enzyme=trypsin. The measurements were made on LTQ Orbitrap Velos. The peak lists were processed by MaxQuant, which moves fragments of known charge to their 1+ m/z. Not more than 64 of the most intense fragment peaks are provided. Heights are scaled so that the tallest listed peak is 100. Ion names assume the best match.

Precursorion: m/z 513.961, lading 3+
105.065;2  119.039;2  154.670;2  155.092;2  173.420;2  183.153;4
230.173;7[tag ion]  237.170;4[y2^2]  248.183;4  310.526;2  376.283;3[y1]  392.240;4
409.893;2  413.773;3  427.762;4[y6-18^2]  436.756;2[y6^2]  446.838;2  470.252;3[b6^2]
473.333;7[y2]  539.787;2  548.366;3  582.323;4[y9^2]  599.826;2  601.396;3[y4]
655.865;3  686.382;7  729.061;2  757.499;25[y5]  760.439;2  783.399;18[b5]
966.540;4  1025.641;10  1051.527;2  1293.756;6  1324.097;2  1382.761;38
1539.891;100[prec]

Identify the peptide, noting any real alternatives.
[TMT6plex]-FFSGDRGAPK[TMT6plex] (confidence 99%)

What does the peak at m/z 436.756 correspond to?
At m/z 436.756: y6^2, corresponding to the last 6 residues (DRGAPK), charge 2+.